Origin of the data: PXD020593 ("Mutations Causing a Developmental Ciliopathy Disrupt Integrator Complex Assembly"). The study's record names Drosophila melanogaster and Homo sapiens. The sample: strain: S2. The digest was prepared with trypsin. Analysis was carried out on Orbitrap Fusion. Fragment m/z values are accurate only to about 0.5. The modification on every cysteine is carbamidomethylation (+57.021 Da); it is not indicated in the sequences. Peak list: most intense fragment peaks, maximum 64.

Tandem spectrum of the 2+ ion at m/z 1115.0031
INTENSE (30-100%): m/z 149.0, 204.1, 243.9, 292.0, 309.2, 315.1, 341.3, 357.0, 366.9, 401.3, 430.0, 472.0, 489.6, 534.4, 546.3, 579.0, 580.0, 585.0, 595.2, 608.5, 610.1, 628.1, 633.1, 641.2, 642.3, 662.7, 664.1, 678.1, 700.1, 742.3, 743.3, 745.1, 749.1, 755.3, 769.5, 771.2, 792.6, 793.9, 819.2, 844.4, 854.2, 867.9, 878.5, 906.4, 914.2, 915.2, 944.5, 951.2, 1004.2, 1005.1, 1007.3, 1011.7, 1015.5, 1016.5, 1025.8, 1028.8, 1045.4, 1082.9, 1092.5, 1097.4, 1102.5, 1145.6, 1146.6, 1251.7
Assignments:
m/z 292.0: b2
m/z 315.1: y3
m/z 633.1: y7
m/z 819.2: y9
m/z 906.4: y10
m/z 1092.5: y12
Proposed peptide: MCSDLSTVNESVSSVGSSSPAK [0.90]
PTMs: only the fixed ones | Precursor error: -0.9 ppm | Share of listed intensity explained: 11% | Neutral mass: 2227.992 Da | Residues whose order the peaks leave open: M1-C2, S3-E10, S11-V12, S14-V15, G16-S19, P20-K22